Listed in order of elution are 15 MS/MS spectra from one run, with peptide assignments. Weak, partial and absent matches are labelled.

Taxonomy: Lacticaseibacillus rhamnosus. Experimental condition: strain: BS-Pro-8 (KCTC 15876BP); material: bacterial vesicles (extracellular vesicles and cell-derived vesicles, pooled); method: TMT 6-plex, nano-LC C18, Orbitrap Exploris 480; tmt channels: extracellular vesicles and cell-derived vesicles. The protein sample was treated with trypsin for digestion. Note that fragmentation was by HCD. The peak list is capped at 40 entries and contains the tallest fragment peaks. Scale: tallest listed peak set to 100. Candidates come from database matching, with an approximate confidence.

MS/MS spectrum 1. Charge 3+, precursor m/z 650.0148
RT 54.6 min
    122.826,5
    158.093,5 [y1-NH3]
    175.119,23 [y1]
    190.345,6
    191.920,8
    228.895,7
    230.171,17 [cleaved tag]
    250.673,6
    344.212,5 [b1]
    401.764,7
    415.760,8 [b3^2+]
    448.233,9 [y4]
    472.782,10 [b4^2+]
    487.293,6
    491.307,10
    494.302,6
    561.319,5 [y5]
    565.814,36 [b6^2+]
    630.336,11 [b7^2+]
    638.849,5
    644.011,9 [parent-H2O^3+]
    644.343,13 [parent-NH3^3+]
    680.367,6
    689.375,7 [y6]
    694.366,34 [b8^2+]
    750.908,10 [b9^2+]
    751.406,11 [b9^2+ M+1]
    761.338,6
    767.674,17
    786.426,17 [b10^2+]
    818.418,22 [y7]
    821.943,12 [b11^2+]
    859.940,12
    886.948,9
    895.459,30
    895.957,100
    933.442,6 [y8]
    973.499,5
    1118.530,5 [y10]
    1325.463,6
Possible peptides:
1. [+229.1629]-NK[+229.1629]ENADEQIAAMR (secure)

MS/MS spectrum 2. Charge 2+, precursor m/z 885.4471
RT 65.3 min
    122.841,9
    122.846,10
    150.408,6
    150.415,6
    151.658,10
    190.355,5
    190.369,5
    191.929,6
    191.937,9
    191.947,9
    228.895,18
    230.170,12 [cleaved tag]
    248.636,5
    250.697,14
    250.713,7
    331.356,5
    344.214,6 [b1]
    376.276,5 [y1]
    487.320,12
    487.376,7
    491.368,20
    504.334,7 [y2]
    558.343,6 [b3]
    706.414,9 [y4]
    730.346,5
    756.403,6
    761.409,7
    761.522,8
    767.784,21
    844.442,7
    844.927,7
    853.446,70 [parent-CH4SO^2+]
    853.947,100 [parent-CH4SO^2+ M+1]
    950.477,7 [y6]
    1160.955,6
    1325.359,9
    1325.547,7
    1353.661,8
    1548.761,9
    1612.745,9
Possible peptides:
1. [+229.1629]-NTLM[+15.9949]DEDMAQK[+229.1629] (probable)

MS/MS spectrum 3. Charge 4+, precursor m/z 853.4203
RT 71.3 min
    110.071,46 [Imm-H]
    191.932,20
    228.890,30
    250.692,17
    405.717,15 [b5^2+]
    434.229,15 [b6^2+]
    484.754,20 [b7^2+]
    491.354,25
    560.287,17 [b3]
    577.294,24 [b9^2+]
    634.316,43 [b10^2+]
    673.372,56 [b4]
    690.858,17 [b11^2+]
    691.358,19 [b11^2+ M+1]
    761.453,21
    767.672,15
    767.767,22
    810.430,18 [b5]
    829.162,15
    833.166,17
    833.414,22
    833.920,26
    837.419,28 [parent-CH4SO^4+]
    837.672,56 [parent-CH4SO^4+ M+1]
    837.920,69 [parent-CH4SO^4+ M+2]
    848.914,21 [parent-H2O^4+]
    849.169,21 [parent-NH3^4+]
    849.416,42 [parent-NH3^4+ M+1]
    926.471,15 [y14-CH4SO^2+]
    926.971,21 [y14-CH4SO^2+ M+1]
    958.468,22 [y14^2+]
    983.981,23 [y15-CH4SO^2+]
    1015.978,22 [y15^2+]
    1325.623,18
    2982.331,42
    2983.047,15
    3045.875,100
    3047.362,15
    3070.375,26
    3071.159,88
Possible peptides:
1. [+229.1629]-SDQLHGTGQNIDGQDYEVM[+15.9949]SDK[+229.1629]ELTR (probable)

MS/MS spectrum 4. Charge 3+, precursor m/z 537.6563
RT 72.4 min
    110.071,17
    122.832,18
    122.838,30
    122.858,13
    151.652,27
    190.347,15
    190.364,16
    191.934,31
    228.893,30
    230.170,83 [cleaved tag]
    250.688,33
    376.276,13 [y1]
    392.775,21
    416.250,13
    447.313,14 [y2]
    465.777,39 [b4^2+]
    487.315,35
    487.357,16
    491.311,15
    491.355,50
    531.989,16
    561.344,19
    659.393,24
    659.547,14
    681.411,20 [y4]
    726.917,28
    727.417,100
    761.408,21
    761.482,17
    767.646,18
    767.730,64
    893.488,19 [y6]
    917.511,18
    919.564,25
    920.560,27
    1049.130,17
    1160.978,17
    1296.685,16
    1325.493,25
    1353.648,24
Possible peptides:
1. [+229.1629]-MK[+229.1629]PDSFAK[+229.1629] (probable)

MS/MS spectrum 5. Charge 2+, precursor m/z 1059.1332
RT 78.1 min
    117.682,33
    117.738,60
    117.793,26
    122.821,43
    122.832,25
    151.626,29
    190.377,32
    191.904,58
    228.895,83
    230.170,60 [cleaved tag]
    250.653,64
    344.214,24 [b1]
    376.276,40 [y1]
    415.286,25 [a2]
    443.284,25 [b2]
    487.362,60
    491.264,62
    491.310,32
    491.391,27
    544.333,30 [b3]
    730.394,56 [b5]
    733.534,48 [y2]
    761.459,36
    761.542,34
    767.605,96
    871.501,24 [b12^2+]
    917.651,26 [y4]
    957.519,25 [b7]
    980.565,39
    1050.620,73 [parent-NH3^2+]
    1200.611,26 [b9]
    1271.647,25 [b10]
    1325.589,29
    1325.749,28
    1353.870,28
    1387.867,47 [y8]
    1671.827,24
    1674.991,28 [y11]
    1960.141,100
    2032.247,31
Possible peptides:
1. [+229.1629]-NVTADQVNEAIK[+229.1629]K[+229.1629] (secure)

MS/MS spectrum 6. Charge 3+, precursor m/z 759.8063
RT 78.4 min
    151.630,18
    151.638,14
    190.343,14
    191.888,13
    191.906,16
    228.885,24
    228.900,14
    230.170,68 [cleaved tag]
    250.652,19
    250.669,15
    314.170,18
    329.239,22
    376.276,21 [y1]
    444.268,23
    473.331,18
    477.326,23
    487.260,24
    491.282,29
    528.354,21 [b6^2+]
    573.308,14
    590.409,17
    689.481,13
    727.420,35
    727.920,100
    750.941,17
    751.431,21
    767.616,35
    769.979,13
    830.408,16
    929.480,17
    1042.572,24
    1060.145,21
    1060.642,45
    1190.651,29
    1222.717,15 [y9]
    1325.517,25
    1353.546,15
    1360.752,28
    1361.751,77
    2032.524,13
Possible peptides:
1. [+229.1629]-GQVLAK[+229.1629]PGSIQLHNK[+229.1629] (uncertain)
Likely interfering peptide: [+229.1629]-VDEQEVITK[+229.1629]/2 at m/z 759.95, with 444.268 [b2]; 477.326 [y2]; 573.308 [b3]; 590.409 [y3]; 830.408 [b5]; 929.480 [b6]; 1190.651 [y8]

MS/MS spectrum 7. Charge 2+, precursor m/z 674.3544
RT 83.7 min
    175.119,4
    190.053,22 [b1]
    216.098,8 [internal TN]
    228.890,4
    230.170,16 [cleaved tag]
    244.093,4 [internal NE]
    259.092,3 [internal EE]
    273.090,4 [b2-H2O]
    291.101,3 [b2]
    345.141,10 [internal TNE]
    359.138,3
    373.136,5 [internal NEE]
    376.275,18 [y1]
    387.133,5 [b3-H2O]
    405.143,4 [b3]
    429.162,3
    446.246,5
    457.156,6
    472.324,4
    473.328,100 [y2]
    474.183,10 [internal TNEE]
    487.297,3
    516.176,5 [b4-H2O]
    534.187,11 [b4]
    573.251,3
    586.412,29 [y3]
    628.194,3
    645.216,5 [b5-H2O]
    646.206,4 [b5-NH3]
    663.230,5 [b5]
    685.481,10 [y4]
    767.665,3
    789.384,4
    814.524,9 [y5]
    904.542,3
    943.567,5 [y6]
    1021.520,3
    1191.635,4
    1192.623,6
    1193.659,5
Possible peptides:
1. [+42.0106]-M[+15.9949]TNEEVLPK[+229.1629] (secure)

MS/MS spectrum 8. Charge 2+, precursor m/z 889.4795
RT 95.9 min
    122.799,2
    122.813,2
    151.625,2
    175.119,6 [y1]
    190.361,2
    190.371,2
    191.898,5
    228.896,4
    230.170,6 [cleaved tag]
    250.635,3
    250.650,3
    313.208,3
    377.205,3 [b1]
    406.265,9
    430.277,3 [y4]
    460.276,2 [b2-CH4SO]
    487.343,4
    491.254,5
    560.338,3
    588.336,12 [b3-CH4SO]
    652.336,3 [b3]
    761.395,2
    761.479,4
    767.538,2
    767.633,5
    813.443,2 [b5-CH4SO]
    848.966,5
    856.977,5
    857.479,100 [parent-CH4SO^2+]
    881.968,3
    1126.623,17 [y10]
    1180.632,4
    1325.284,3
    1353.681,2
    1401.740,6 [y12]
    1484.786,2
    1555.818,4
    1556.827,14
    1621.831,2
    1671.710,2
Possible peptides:
1. [+229.1629]-M[+15.9949]FQPQLTQEALAR (probable)

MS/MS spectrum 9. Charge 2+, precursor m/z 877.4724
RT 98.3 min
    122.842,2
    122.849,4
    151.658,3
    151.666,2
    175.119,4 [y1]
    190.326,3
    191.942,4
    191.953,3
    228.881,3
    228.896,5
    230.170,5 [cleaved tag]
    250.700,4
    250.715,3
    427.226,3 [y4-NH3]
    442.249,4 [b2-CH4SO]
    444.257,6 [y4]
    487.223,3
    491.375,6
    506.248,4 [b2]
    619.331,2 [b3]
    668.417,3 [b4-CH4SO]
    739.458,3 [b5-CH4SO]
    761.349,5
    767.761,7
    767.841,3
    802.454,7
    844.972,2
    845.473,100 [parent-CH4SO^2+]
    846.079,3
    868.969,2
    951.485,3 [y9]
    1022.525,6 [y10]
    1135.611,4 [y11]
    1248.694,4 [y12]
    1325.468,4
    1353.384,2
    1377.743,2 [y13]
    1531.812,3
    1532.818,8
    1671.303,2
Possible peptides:
1. [+229.1629]-M[+15.9949]EILASAYSVPATR (secure)

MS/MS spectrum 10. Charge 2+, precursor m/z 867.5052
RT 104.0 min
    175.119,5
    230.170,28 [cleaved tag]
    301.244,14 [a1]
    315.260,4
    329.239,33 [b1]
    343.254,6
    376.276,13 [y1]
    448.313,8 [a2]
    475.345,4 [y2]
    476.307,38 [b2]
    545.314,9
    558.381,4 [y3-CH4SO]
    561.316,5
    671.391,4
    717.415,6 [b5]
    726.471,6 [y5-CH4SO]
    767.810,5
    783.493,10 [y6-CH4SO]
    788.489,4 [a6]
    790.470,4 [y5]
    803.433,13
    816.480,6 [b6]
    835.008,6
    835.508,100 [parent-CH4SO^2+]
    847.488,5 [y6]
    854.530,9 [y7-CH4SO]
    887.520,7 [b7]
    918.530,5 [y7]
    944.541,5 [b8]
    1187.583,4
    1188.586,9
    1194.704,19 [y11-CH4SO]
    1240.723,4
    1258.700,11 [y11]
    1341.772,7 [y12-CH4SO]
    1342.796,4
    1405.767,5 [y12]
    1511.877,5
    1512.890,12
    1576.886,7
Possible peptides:
1. [+229.1629]-VFPGSVAGPAM[+15.9949]VK[+229.1629] (secure)

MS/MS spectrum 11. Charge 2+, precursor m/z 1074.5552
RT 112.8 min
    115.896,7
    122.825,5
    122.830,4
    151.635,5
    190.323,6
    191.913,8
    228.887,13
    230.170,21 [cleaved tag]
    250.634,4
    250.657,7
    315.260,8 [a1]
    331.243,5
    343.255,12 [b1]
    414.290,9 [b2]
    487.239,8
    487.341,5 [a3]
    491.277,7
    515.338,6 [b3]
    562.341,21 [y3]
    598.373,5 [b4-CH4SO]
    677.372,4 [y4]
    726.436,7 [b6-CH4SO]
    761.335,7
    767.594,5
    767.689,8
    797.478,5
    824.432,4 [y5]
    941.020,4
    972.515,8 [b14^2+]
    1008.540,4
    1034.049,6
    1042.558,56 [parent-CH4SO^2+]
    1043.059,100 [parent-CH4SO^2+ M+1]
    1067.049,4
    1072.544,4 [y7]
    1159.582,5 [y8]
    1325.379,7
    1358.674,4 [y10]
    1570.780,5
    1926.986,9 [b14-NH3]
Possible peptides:
1. [+229.1629]-LATM[+15.9949]GAAQSTFFDK[+229.1629]AD (secure)

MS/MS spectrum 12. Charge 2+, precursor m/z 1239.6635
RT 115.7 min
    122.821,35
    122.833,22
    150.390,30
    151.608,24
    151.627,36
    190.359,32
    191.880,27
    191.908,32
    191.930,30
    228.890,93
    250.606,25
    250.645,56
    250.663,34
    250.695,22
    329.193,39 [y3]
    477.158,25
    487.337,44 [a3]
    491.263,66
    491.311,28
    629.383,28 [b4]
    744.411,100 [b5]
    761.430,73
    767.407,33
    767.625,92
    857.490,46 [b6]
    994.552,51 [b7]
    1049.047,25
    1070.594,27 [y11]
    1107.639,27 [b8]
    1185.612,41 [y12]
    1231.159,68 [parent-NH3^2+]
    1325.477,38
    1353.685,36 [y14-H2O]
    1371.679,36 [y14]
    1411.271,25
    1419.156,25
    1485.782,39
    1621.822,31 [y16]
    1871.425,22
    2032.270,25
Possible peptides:
1. [+229.1629]-TAINDLHLADDQVSAVVGTPGR (probable)

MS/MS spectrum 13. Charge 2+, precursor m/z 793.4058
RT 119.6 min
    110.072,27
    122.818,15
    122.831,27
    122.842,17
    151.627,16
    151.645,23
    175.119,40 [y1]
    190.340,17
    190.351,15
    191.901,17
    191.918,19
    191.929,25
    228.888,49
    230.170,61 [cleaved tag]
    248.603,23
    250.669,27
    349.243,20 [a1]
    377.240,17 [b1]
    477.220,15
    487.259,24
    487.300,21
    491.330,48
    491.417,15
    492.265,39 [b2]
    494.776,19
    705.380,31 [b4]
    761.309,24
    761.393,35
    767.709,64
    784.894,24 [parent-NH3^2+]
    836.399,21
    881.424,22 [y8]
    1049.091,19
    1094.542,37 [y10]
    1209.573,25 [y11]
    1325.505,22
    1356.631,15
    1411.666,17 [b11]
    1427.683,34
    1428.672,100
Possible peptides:
1. [+229.1629]-FDNVFMNASGVR (probable)

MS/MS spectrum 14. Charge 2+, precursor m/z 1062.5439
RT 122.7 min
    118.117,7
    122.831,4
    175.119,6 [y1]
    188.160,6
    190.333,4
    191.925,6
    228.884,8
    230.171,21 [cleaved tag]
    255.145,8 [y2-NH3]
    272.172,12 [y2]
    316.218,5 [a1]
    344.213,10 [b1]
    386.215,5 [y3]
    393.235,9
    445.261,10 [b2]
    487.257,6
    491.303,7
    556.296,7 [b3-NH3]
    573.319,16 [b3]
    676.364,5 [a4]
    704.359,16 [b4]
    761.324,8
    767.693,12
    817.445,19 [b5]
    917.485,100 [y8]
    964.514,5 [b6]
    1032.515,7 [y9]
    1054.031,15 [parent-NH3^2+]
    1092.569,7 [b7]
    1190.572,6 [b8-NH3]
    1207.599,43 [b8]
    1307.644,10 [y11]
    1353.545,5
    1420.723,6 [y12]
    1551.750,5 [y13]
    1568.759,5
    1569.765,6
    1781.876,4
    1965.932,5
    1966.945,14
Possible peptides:
1. [+229.1629]-NTQMIFQDPYASLNPR (secure)

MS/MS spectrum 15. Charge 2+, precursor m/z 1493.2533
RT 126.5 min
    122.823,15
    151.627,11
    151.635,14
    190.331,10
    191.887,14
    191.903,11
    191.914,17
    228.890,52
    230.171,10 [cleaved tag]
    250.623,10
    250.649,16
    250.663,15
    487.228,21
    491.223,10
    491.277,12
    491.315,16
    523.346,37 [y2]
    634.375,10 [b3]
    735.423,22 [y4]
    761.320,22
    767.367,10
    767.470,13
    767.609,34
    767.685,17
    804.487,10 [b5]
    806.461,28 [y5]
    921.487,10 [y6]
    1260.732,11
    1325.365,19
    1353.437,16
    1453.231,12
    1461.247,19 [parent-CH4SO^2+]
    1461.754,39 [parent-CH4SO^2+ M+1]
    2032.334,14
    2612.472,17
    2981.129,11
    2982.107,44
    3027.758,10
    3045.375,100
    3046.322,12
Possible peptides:
1. [+229.1629]-LYQGLTQVQVNEEM[+15.9949]ADDAPDFK[+229.1629] (probable)